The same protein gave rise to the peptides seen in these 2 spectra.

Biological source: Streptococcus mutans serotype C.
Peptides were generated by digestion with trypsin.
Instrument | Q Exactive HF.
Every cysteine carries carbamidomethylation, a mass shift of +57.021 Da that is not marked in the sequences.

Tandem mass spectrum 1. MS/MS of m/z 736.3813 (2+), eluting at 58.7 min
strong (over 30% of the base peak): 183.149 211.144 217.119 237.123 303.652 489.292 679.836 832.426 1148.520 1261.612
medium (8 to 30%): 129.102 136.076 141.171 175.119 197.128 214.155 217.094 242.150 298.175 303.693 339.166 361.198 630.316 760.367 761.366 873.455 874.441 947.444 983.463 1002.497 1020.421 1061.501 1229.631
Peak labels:
489.29  y3 +WRK
832.43  y6 +LDD
947.44  y7 +D
1061.50  y8 +N
1148.52  y9 +S
1261.61  y10 +L
679.84  y11^2 +P
211.14  b2 +IP
983.46  b9
129.10  y1-18
183.15  a2
298.18  internal-PLS
Leading candidate: IPLSNDLDDWRK
Estimated confidence: 0.99

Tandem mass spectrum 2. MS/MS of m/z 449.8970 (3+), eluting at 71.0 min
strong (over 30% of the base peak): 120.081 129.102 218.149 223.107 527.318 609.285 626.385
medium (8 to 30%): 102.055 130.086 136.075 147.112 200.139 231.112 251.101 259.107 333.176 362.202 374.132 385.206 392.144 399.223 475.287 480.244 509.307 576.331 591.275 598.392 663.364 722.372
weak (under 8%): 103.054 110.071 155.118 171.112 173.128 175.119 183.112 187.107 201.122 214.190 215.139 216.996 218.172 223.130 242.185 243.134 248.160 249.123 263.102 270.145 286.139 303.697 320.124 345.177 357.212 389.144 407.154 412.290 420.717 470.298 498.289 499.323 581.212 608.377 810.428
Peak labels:
147.11  y1 +K
248.16  y2 +T
362.20  y3 +N
475.29  y4 +L
576.33  y5 +T
663.36  y6 +S
810.43  y7 +F
251.10  b2 +SY
129.10  y1-18
130.09  y1-17
345.18  y3-17
320.12  b3-18
407.15  b4-18
223.11  a2
120.08  F immonium
136.08  Y immonium
Leading candidate: SYSSIFSTLNTK
Estimated confidence: 0.99
Apparently also in the isolation window: KLGLDVIEFDAK, 3+, precursor 449.92. Ions: y2 218.15, b2 242.19, y3 333.18, b4 412.29, y4 480.24, b5 527.32, y5 609.29, b6 626.39, y6 722.37

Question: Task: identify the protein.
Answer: Ribonucleoside-diphosphate reductase subunit beta (nrdF, A0AAX1K4Q9).

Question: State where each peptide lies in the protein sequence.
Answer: IPLSNDLDDWRK (35-46), SYSSIFSTLNTK (103-114).

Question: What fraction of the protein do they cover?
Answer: 24 of 319 residues, which is 8%.